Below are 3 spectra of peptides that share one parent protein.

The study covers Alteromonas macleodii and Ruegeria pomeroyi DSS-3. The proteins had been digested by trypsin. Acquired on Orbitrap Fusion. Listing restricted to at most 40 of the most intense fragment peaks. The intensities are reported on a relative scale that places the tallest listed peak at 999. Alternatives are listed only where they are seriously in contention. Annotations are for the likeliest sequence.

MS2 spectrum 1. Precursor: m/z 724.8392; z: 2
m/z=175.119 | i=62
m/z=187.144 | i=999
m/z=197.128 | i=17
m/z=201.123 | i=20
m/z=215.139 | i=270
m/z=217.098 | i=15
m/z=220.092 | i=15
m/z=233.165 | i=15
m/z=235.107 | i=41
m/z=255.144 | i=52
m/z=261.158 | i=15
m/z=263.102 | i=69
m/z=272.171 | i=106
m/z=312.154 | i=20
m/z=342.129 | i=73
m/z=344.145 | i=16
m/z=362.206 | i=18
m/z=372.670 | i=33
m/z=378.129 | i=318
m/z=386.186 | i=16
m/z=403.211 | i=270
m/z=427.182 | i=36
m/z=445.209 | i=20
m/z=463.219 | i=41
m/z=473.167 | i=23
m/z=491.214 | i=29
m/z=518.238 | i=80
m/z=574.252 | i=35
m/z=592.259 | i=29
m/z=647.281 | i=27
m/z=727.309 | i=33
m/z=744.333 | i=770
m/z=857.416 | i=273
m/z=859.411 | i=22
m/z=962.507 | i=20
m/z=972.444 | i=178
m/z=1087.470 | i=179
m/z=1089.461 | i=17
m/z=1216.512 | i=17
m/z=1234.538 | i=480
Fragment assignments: {"a2": 187.144, "y6": 744.333, "y10": 1234.538, "int FDD": 378.129, "y7": 857.416, "b2": 215.139, "y3": 403.211, "y9": 1087.470, "y8": 972.444, "y2": 272.171, "y4": 518.238, "int PED": 342.129, "int FD": 263.102, "y1": 175.119, "y2-NH3": 255.144, "int FD-CO": 235.107, "b5-H2O": 574.252, "y6-NH3": 727.309, "y6++": 372.670, "int IFDD": 491.214, "b5": 592.259, "y5": 647.281, "int PEDM": 473.167, "b3": 362.206, "b2-H2O": 197.128, "int DDL": 344.145, "y3-NH3": 386.186, "int IF": 261.158, "int IF-CO": 233.165}
Shortlist:
* TIFDDLPEDMPR, 99%

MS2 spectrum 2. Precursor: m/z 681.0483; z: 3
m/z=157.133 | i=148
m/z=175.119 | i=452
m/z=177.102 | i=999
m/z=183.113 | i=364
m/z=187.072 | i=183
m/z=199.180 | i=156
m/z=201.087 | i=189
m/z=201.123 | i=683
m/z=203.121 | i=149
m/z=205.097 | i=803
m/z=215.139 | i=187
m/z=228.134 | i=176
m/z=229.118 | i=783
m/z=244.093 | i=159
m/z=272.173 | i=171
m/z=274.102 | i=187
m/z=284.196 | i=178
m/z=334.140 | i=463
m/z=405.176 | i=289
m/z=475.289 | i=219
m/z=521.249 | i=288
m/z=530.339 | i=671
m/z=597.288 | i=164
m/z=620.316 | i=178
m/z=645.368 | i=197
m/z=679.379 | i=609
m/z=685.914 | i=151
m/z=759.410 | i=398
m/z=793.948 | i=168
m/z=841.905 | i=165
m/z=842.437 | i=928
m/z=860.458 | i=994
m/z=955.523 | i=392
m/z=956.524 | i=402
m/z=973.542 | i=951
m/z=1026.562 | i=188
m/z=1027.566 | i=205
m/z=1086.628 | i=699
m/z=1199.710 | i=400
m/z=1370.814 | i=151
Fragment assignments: {"y8": 860.458, "y9": 973.542, "b2": 229.118, "y10": 1086.628, "a2": 201.123, "y5": 530.339, "y1": 175.119, "y9-NH3": 956.524, "y11": 1199.710, "y7": 759.410, "y6": 645.368, "int SEG": 274.102, "int LT": 215.139, "int EG": 187.072, "int GLL": 284.196, "int LN": 228.134, "int DGA": 244.093}
Shortlist:
* LDLNSEGLLLLTNDGAVKR, 99%

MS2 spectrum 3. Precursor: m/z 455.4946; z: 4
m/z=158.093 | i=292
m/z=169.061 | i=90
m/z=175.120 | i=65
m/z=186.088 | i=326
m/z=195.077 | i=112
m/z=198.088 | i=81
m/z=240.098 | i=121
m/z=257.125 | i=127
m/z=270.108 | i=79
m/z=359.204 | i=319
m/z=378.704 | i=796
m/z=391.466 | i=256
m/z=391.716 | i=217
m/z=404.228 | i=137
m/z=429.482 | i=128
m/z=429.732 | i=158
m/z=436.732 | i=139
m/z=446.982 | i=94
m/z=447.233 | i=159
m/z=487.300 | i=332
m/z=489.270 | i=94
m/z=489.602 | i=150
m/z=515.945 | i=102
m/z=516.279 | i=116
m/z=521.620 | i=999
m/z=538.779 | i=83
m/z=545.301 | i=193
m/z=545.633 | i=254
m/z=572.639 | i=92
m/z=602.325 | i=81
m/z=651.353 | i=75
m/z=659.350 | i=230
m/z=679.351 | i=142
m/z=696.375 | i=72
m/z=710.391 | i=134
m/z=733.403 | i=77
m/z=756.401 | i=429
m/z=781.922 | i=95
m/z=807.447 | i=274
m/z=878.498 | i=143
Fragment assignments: {"y15+++": 521.620, "y7++": 378.704, "y7": 756.401, "y4": 487.300, "b2": 186.088, "y3": 359.204, "a2": 158.093, "y15++++": 391.466, "y16+++ 13C": 545.633, "y6": 659.350, "y15++++ 13C": 391.716, "y16+++": 545.301, "y14+++ 13C": 489.602, "b3": 257.125, "b3-NH3": 240.098, "y15++": 781.922, "y14+++": 489.270, "b2-NH3": 169.061, "y5": 602.325, "int PGD": 270.108, "y14++": 733.403, "y13-NH3++": 696.375, "y1": 175.120}
Shortlist:
* NAAPGERPAAKPGDKPSR, 99%

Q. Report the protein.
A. Pseudouridine synthase (SPO2984, Q5LP66, Ruegeria pomeroyi).

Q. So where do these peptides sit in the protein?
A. TIFDDLPEDMPR (91-102), LDLNSEGLLLLTNDGAVKR (109-127), NAAPGERPAAKPGDKPSR (361-378).

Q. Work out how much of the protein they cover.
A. The sequence coverage is 49 of 387 residues, equal to 13%.